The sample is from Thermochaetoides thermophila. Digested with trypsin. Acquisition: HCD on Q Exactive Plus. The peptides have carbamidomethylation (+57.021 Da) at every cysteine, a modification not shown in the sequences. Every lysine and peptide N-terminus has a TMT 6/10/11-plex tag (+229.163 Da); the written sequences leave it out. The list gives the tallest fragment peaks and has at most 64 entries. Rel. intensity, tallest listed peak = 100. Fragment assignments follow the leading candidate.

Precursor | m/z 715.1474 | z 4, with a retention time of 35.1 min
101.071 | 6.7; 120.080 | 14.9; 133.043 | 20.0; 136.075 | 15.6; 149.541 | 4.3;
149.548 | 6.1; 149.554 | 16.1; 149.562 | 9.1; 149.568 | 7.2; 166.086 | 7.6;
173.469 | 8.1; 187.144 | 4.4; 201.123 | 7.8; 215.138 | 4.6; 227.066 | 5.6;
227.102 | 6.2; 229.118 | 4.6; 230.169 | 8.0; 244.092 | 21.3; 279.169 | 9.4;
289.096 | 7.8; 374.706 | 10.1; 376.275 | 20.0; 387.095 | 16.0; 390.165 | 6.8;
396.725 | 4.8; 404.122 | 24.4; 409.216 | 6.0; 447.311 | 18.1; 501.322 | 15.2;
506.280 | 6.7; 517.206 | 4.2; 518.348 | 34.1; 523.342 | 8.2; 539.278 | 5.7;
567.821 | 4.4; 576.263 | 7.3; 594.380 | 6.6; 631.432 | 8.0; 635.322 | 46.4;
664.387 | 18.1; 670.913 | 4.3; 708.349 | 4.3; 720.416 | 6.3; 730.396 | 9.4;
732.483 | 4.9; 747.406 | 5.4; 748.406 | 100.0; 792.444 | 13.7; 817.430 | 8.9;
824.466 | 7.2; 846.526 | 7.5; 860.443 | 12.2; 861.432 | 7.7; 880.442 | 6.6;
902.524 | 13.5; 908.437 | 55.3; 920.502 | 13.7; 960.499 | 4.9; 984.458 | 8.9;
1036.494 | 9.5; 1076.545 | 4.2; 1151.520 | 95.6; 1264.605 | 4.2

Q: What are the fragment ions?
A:
  376.28 y1
  447.31 y2
  518.35 y3
  631.43 y4
  732.48 y5
  846.53 y6
  501.32 b3
  664.39 b4
  792.44 b5
  920.50 b6
  390.17 int PEY
  101.07 imm Q
  120.08 imm F
  136.08 imm Y
  230.17 intact tag

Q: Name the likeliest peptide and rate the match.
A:
  ASLYQQLTLFDPEYINTIAAK - almost certain

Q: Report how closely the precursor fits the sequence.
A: -2.6 ppm, based on a calculated m/z of 715.1492.